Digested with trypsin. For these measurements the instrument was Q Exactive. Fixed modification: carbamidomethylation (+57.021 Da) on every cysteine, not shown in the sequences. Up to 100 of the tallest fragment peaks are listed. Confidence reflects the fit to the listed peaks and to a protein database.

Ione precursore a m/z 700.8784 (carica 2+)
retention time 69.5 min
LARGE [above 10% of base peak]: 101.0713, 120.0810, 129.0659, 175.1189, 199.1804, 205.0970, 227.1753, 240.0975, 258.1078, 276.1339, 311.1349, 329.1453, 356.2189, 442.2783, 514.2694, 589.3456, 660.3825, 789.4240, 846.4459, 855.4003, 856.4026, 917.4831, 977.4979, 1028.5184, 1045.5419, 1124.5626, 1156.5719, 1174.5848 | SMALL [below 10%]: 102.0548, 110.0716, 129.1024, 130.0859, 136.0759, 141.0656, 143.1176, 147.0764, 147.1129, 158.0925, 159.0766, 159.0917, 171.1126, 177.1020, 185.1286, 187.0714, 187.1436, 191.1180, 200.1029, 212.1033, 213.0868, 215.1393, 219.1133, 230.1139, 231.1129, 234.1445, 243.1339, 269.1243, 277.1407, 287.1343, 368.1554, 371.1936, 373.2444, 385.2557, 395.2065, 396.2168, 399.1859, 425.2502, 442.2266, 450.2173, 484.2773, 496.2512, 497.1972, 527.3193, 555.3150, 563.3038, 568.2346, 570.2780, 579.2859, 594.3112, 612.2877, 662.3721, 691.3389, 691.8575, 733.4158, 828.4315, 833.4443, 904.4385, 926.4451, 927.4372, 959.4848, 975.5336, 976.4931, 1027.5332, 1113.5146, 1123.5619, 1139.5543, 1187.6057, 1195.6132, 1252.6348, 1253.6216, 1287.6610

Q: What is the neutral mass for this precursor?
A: 1399.742 Da, i.e. (m/z − 1.00728) × 2.

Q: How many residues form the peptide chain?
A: Length: 13 residues.

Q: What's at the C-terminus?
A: Residue: arginine (R).

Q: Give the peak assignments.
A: immonium Q at 101.0713, immonium E at 102.0548, immonium F at 120.0810, internal AG at 129.0659, y1-NH3 at 158.0925, internal GE-CO at 159.0766, y1 at 175.1189, internal FG-CO at 177.1020, internal GE at 187.0714, internal AF-CO at 191.1180, a2 at 199.1804, internal QA at 200.1029, internal FG at 205.0970, internal IE-CO at 215.1393, internal AF at 219.1133, b2 at 227.1753, internal EQ-CO at 230.1139, internal EQ-H2O at 240.0975, internal IE at 243.1339, internal EQ at 258.1078, internal AFG at 276.1339, internal EQA-H2O at 311.1349, internal EQA at 329.1453, b3 at 356.2189, internal IEQ at 371.1936, y3 at 385.2557, y4-NH3 at 425.2502, internal IEQA at 442.2266, y4 at 442.2783, b4 at 484.2773, y10-H2O++ at 514.2694, a5 at 527.3193, b5 at 555.3150, y11-NH3++ at 579.2859, y5 at 589.3456, y6 at 660.3825, y7 at 789.4240, y8-H2O at 828.4315, y8 at 846.4459, y9 at 917.4831, b9 at 959.4848, y10-H2O at 1027.5332, y10-NH3 at 1028.5184, y10 at 1045.5419, y11-H2O at 1156.5719, y11 at 1174.5848, y12 at 1287.6610

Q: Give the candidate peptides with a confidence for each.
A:
1. LIEQAGEAFGPLR | 0.99